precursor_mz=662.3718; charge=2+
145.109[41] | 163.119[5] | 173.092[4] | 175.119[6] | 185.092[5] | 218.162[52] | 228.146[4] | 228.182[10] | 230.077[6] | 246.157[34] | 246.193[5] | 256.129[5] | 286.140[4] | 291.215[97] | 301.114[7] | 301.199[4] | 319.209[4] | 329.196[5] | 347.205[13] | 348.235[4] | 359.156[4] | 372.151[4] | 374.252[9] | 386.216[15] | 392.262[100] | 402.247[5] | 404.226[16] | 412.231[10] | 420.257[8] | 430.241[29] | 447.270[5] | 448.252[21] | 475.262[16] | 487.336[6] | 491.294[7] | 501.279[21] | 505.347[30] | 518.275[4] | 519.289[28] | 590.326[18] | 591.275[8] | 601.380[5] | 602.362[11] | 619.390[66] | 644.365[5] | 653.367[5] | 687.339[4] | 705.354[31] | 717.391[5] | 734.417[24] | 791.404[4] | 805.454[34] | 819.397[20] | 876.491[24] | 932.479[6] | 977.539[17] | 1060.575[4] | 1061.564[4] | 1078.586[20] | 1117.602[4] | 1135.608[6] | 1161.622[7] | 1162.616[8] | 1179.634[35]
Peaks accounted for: cleaved tag (145.109), internal TA (173.092), a1 (218.162), internal DN (230.077), b1 (246.157), y1 (291.215), internal ADN (301.114), a2 (319.209), b2-H2O (329.196), b2 (347.205), internal TAAD (359.156), internal AADN (372.151), y2-H2O (374.252), y2 (392.262), a3 (420.257), b3-H2O (430.241), b3 (448.252), y3-H2O (487.336), a4 (491.294), b4-H2O (501.279), y3 (505.347), b4 (519.289), b5 (590.326), y4-H2O (601.380), y4-NH3 (602.362), y4 (619.390), parent-H2O^2 (653.367), b6-H2O (687.339), b6 (705.354), y5-NH3 (717.391), y5 (734.417), a7 (791.404), y6 (805.454), b7 (819.397), y7 (876.491), b8 (932.479), y8 (977.539), y9-H2O (1060.575), y9-NH3 (1061.564), y9 (1078.586)
Peptide call: [iTRAQ4plex]-TTTAADNLTK[iTRAQ4plex] (confidence 0.99)
Molecular formula: C50[13C]6H98N14[15N]2O20
Share of listed intensity explained: 81%
Bonds covered: 9 of 9
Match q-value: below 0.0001
Taxon: Mus musculus

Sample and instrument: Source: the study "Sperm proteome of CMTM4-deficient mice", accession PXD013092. In terms of species, the sample is from Mus musculus. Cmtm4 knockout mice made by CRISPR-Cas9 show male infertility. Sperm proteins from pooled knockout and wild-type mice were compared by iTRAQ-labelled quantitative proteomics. Sample conditions: material: sperm; itraq mix: Cmtm4 knockout and wild type. For digestion, trypsin was used. The experiment used Q Exactive as its mass spectrometer.